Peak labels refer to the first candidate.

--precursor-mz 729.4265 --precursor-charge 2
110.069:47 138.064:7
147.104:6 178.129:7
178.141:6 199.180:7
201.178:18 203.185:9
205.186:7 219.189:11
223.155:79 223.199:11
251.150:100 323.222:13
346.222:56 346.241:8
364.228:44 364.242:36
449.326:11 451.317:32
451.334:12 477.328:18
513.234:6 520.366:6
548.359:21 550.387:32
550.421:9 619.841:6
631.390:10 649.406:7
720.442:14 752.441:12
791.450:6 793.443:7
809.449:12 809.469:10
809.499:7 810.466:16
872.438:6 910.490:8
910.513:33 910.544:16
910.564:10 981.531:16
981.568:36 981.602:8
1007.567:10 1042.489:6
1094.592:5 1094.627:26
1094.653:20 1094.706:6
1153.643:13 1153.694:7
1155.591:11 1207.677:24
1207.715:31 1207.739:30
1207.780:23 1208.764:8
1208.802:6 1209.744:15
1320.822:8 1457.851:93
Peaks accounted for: 451.317 y1 +K(+304.21), 550.387 y2 +V, 752.441 y4 +SD, 809.469 y5 +G, 910.513 y6 +T, 981.568 y7 +A, 1094.627 y8 +I, 1207.715 y9 +I, 1320.822 y10 +I, 251.150 b2 +HI, 364.228 b3 +I, 477.328 b4 +I, 548.359 b5 +A, 649.406 b6 +T, 793.443 b8 +GS, 1007.567 b10 +DV, 791.450 y5-H2O, 346.222 b3-H2O, 631.390 b6-H2O, 223.155 a2, 449.326 a4, 720.442 precursor-H2O 2+, 110.069 imm(H)
Hits: {"HIIIATGSDVK(+304.21)": "near certain"}
Mods: an iTRAQ 8-plex tag on K11 | Formula: C58[13C]7H112N17[15N]O19 | Monoisotopic mass: 1456.8556 Da | Precursor mass error: -11.8 ppm | Share of listed intensity explained: 54% | Order not shown by the fragments: none

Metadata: Species sampled: Arachis hypogaea. The sample: run type: fraction series; material: shell; extract: high-pH reversed-phase peptide fraction; itraq channels: mixed treatment conditions. The protease used was trypsin. Data were collected on TripleTOF 5600.